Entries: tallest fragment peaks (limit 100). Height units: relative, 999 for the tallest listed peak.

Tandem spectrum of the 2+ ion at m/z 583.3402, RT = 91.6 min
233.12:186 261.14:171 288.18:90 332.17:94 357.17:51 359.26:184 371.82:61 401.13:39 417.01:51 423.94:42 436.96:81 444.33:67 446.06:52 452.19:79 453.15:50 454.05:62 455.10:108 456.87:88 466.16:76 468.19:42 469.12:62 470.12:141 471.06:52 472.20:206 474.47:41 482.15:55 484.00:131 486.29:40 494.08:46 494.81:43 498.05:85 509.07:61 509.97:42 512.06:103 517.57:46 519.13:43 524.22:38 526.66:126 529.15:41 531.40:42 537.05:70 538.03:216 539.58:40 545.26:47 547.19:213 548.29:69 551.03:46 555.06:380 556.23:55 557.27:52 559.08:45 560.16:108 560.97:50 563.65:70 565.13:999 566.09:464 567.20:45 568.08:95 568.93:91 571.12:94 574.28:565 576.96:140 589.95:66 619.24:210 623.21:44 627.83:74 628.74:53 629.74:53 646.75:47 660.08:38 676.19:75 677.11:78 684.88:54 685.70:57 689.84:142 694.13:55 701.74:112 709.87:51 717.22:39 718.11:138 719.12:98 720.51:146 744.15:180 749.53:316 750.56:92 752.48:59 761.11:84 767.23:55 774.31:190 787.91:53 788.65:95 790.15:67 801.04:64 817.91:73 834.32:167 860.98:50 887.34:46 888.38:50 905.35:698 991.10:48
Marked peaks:
288.18 y2 +LR
359.26 y3 +A
472.20 y4 +L
619.24 y5 +F
720.51 y6 +T
834.32 y7 +N
905.35 y8 +A
526.66 y9++ +F
261.14 b2 +LF
332.17 b3 +A
446.06 b4 +N
547.19 b5 +T
694.13 b6 +F
455.10 y4-NH3
888.38 y8-NH3
529.15 b5-H2O
676.19 b6-H2O
233.12 a2
574.28 p-H2O++
548.29 b5 13C
Leading candidate: LFANTFLALR 99%
Modifications: none
Chemical formula: C56H88N14O13
Precursor error: +0.3 ppm
Matched intensity: 32%
Bonds covered: 8 of 9
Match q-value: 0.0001
Residues the ladder does not order: L9-R10

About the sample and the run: Peptides were generated by digestion with trypsin. How were the spectra acquired? On Orbitrap Fusion Lumos, using CID. MS2 resolution: low (0.5 m/z tolerance).